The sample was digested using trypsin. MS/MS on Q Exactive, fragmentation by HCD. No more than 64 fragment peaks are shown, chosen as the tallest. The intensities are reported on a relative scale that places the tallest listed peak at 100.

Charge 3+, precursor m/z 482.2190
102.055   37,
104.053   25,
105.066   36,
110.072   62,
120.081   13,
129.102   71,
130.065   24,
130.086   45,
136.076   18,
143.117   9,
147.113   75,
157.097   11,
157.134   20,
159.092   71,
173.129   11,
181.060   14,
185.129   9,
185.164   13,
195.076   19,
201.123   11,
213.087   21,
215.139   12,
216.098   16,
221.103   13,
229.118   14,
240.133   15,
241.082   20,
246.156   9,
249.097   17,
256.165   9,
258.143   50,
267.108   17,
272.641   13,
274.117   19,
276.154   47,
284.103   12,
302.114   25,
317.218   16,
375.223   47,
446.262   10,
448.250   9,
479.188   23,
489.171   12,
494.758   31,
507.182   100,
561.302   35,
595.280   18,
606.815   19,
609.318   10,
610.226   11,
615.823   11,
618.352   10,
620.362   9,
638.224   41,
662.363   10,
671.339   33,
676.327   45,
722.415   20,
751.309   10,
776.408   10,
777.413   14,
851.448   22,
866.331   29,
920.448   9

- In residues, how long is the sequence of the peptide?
  A total of 11 residues.

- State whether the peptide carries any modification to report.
  The answer is no.

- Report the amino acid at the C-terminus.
  Lysine [K].

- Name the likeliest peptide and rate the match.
  EEEHMIDWVEK (0.99)

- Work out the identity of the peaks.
  147.113 y(1)
276.154 y(2)
375.223 y(3)
561.302 y(4)
676.327 y(5)
920.448 y(7)
129.102 y(1)-H2O
130.086 y(1)-NH3
258.143 y(2)-H2O
272.641 y(4)-NH3++
241.082 b(2)-H2O
507.182 b(4)-H2O
638.224 b(5)-H2O
751.309 b(6)-H2O
866.331 b(7)-H2O
102.055 a(1)
201.123 int. ID-CO
229.118 int. ID
249.097 int. EH-H2O
267.108 int. EH
274.117 int. DW-CO
302.114 int. DW
104.053 immonium M
110.072 immonium H
159.092 immonium W
Likely interfering peptide: SQELHELYEGLK (3+, m/z 482.58): b(2) 216.098, y(3) 317.218, y(4) 446.262, b(5) 595.280, y(5) 609.318, y(7) 851.448